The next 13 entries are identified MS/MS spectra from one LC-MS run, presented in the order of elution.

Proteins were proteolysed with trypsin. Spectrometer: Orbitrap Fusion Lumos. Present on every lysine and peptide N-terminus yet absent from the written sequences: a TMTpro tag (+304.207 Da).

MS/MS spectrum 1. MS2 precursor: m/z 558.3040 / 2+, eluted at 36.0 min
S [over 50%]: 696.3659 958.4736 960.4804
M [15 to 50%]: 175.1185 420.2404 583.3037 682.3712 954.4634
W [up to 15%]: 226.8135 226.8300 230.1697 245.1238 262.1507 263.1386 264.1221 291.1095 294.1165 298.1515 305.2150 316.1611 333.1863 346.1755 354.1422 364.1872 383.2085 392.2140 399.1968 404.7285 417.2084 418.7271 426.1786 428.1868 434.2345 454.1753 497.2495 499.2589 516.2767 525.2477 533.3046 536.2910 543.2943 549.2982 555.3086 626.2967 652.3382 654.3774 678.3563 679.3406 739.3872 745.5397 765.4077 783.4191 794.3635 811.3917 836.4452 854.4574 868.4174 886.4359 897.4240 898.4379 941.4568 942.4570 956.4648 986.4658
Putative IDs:
1. DYVTASR 0.99
Modified residues: only the fixed ones
Intensity explained: 42%
Neutral mass: 1114.593 Da
Fragment annotation: 175.1185: y1, 245.1238: y2-NH3, 262.1507: y2, 263.1386: internal YV, 305.2150: tag ion, 316.1611: y3-NH3, 333.1863: y3, 346.1755: internal YVT-H2O, 364.1872: internal YVT, 417.2084: y4-NH3, 420.2404: b1, 434.2345: y4, 516.2767: y5-NH3, 533.3046: y5, 549.2982: precursor-H2O^2+, 555.3086: a2, 583.3037: b2, 654.3774: a3, 678.3563: y6-H2O, 679.3406: y6-NH3, 682.3712: b3, 696.3659: y6, 765.4077: b4-H2O, 783.4191: b4, 836.4452: b5-H2O, 854.4574: b5

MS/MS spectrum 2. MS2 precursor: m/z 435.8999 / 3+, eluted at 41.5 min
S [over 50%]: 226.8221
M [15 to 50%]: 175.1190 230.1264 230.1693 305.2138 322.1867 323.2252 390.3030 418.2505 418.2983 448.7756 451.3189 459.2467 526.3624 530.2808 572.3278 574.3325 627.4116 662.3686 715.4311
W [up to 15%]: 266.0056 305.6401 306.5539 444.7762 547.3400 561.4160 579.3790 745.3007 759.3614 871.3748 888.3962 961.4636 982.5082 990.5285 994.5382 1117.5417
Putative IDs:
1. IEDNAHFR 0.99
Modified residues: only the fixed ones
Intensity explained: 36%
Neutral mass: 1304.678 Da
Fragment annotation: 175.1190: y1, 230.1264: y3^2+, 305.2138: tag ion, 322.1867: y2, 390.3030: a1, 418.2983: b1, 459.2467: y3, 530.2808: y4, 547.3400: b2, 662.3686: b3, 871.3748: y7-NH3, 888.3962: y7

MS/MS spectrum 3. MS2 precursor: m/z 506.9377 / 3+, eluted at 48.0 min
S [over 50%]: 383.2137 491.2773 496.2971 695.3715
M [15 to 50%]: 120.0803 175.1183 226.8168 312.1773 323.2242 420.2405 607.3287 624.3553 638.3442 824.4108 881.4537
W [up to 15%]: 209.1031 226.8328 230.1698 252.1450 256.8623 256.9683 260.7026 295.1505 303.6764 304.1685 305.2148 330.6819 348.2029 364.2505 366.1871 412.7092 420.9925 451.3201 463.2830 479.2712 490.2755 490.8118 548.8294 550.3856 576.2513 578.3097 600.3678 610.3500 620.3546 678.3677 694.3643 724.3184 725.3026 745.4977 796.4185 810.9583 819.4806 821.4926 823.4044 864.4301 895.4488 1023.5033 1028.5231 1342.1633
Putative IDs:
1. DAFGEAQLAHR 0.99
Modified residues: only the fixed ones
Intensity explained: 72%
Neutral mass: 1517.791 Da
Fragment annotation: 120.0803: imm(F), 175.1183: y1, 209.1031: internal AH, 295.1505: y2-NH3, 304.1685: y5-NH3^2+, 305.2148: tag ion, 312.1773: y2, 348.2029: y6^2+, 366.1871: y3-NH3, 383.2137: y3, 420.2405: b1, 463.2830: a2, 479.2712: y4-NH3, 491.2773: b2, 496.2971: y4, 607.3287: y5-NH3, 610.3500: a3, 624.3553: y5, 638.3442: b3, 678.3677: y6-NH3, 695.3715: b4, 796.4185: a5, 824.4108: b5, 864.4301: y8-NH3, 881.4537: y8, 895.4488: b6, 1023.5033: b7, 1028.5231: y9

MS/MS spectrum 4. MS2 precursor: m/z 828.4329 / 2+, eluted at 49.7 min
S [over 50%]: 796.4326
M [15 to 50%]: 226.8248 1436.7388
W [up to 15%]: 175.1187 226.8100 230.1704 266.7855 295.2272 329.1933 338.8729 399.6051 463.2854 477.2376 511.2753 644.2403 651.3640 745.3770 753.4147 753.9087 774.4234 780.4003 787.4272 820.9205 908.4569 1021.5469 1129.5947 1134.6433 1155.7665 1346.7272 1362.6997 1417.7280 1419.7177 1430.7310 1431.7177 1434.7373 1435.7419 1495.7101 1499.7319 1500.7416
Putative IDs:
1. GTTSEQIIEM(+15.99)AR 0.90
Modified residues: oxidation on M10
Intensity explained: 46%
Neutral mass: 1654.851 Da
Fragment annotation: 175.1187: y1, 329.1933: y3-CH4SO, 463.2854: b2, 651.3640: b4, 780.4003: b5, 796.4326: precursor-CH4SO^2+, 908.4569: b6, 1021.5469: b7, 1134.6433: b8

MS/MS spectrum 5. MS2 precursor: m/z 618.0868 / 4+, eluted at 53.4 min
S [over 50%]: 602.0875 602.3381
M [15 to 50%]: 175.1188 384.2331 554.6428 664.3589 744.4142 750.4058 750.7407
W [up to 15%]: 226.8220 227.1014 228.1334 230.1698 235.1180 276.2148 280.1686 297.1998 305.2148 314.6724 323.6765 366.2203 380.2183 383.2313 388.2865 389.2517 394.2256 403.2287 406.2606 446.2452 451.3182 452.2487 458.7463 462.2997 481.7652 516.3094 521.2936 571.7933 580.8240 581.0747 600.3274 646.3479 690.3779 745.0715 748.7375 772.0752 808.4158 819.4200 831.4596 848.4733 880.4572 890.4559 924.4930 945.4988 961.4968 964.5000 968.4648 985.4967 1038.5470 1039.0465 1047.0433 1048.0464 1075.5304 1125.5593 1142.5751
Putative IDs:
1. M(+15.99)QIDSKPEELDRLDR 0.90
Modified residues: oxidation on M1
Intensity explained: 43%
Neutral mass: 2468.318 Da
Fragment annotation: 175.1188: y1, 280.1686: y4^2+, 305.2148: tag ion, 394.2256: y6^2+, 403.2287: y3, 452.2487: b1, 458.7463: y7^2+, 516.3094: b2-CH4SO, 554.6428: y11^3+, 571.7933: y9^2+, 602.0875: precursor-CH4SO^4+, 602.3381: precursor-CH4SO^4+ isotope, 808.4158: b4, 831.4596: y11^2+, 880.4572: y12-NH3^2+, 1125.5593: y9-NH3, 1142.5751: y9
Looks chimeric with: TNGSLNAAEATETLR, 3+, precursor 618.00. Ions: 389.2517: y3, 664.3589: b4, 690.3779: y6, 819.4200: y7, 890.4559: y8, 961.4968: y9, 1075.5304: y10

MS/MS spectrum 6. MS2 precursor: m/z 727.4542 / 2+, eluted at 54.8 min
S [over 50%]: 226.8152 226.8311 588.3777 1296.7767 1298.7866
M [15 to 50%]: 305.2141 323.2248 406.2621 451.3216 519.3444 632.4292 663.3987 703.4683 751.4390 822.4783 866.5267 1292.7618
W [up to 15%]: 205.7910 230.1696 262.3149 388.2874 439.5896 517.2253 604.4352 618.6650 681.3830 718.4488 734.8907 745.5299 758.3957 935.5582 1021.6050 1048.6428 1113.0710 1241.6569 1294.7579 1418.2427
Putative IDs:
1. TLIAYHK 0.99
Modified residues: only the fixed ones
Intensity explained: 44%
Neutral mass: 1452.894 Da
Fragment annotation: 305.2141: tag ion, 406.2621: b1, 451.3216: y1, 519.3444: b2, 588.3777: y2, 604.4352: a3, 632.4292: b3, 703.4683: b4, 718.4488: precursor-H2O^2+, 751.4390: y3, 822.4783: y4, 866.5267: b5, 935.5582: y5, 1048.6428: y6

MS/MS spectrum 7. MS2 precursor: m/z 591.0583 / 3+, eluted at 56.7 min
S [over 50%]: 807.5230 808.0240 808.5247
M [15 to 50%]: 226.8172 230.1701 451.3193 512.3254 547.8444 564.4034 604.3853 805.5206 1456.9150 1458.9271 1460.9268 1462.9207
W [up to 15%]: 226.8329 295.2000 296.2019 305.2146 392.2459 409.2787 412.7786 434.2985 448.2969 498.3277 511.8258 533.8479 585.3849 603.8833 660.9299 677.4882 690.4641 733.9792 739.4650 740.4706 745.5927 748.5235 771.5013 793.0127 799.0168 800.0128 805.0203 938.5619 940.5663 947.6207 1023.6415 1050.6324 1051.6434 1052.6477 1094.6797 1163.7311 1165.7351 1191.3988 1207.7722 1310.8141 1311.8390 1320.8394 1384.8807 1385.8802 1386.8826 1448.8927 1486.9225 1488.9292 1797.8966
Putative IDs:
1. SKAQALLK 0.99
Modified residues: only the fixed ones
Intensity explained: 35%
Neutral mass: 1770.153 Da
Fragment annotation: 305.2146: tag ion, 392.2459: b1, 412.7786: b2^2+, 448.2969: b3^2+, 451.3193: y1, 512.3254: b4^2+, 547.8444: b5^2+, 564.4034: y2, 585.3849: precursor-NH3^3+, 604.3853: b6^2+, 660.9299: b7^2+, 677.4882: y3, 690.4641: y7^2+, 748.5235: y4, 807.5230: b2-NH3, 947.6207: y6, 1023.6415: b4, 1094.6797: b5, 1207.7722: b6, 1320.8394: b7

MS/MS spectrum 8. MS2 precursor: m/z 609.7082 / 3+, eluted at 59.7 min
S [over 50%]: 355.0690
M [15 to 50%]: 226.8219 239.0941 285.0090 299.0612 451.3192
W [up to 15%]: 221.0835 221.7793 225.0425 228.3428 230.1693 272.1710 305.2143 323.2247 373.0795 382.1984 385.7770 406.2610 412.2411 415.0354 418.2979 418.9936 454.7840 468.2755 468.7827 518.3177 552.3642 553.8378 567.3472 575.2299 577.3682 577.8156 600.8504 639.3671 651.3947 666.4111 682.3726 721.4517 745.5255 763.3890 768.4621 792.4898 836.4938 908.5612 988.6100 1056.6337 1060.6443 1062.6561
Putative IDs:
1. RAFSGIVAGNVK 0.90
Modified residues: only the fixed ones
Intensity explained: 15%
Neutral mass: 1826.103 Da
Fragment annotation: 305.2143: tag ion, 412.2411: b5^2+, 451.3192: y1, 468.7827: b6^2+, 518.3177: b7^2+, 553.8378: b8^2+, 639.3671: b10^2+, 721.4517: y4, 792.4898: y5

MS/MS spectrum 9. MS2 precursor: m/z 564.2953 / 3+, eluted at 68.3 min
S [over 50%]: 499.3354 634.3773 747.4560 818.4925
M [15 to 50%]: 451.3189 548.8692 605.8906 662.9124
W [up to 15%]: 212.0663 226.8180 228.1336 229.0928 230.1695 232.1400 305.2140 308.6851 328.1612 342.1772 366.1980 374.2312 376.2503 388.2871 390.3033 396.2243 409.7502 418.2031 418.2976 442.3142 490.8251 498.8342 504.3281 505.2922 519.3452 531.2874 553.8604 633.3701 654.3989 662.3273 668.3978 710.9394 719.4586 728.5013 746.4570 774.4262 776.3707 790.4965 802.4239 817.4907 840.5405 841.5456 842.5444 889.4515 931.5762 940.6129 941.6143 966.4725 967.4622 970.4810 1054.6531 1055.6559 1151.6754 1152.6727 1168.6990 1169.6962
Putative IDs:
1. AEEPALNMLADGR 0.90
Modified residues: only the fixed ones
Intensity explained: 11%
Neutral mass: 1689.864 Da
Fragment annotation: 232.1400: y2, 305.2140: tag ion, 376.2503: b1, 418.2031: y4, 505.2922: b2, 531.2874: y5, 662.3273: y6, 774.4262: a5, 776.3707: y7, 802.4239: b5, 889.4515: y8

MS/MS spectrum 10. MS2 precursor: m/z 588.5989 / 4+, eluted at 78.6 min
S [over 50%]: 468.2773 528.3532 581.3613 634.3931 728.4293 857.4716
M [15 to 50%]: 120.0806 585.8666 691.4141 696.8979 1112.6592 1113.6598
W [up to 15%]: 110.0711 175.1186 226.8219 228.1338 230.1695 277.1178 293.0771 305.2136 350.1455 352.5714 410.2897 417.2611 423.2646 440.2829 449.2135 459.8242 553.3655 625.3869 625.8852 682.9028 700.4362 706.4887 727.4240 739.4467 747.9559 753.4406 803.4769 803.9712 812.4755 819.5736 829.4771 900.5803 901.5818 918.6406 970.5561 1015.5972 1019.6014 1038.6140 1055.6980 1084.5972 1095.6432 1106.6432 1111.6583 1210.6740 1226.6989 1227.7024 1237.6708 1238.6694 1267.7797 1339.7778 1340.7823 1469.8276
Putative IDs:
1. YIFELNPDHVLVKR 0.99
Modified residues: only the fixed ones
Intensity explained: 82%
Neutral mass: 2350.366 Da
Fragment annotation: 110.0711: imm(H), 120.0806: imm(F), 175.1186: y1, 228.1338: internal LN, 277.1178: internal FE, 305.2136: tag ion, 350.1455: internal PDH, 352.5714: y6^3+, 410.2897: y4^2+, 423.2646: y8^3+, 440.2829: a1, 449.2135: internal PDHV, 459.8242: y5^2+, 468.2773: b1, 528.3532: y6^2+, 553.3655: a2, 581.3613: b2, 585.8666: y7^2+, 625.3869: y8-H2O^2+, 625.8852: y8-NH3^2+, 634.3931: y8^2+, 682.9028: y9-NH3^2+, 691.4141: y9^2+, 700.4362: a3, 706.4887: y3, 728.4293: b3, 739.4467: y10-NH3^2+, 747.9559: y10^2+, 803.4769: y11-H2O^2+, 803.9712: y11-NH3^2+, 812.4755: y11^2+, 819.5736: y4, 829.4771: a4, 857.4716: b4, 918.6406: y5, 970.5561: b5, 1055.6980: y6, 1084.5972: b6, 1267.7797: y8

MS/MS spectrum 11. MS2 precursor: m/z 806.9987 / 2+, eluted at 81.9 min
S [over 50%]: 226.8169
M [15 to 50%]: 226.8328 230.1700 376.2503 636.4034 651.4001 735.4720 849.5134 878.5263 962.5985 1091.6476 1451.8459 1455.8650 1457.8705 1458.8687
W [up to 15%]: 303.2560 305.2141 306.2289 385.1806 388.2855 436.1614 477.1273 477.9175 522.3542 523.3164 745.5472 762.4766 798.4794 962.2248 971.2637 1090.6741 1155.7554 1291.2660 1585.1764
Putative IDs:
1. AFLVNIEKA 0.99
Modified residues: only the fixed ones
Intensity explained: 46%
Neutral mass: 1611.983 Da
Fragment annotation: 305.2141: tag ion, 376.2503: b1, 522.3542: y2, 523.3164: b2, 636.4034: b3, 651.4001: y3, 735.4720: b4, 762.4766: b8^2+, 798.4794: precursor-NH3^2+, 849.5134: b5, 878.5263: y5, 962.5985: b6, 1090.6741: y7, 1091.6476: b7

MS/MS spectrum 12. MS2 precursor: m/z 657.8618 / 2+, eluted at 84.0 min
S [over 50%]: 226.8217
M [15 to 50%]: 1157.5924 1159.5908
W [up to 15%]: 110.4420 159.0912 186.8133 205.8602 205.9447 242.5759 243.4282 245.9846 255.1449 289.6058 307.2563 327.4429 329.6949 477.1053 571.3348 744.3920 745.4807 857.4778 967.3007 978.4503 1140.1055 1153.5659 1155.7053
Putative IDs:
1. YFELWPR 0.85
2. other 0.15
Modified residues: only the fixed ones
Intensity explained: 15%
Neutral mass: 1313.709 Da
Fragment annotation: 159.0912: imm(W), 255.1449: y2-NH3, 571.3348: y4, 744.3920: b3, 857.4778: b4

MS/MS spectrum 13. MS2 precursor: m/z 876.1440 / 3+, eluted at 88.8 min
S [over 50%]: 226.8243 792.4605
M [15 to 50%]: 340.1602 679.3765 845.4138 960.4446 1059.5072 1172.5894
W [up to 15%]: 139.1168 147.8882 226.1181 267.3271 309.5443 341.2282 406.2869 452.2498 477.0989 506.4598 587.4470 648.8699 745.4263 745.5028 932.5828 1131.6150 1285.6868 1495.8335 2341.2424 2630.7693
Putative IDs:
1. M(+15.99)VQIPQNPLILVDGSSYLYR 0.90
Modified residues: oxidation on M1
Intensity explained: 52%
Neutral mass: 2625.410 Da
Fragment annotation: 226.1181: internal PQ, 340.1602: internal PQN, 452.2498: b1, 679.3765: b3, 792.4605: b4, 845.4138: y7, 960.4446: y8, 1059.5072: y9, 1131.6150: b7, 1172.5894: y10, 1285.6868: y11, 1495.8335: y13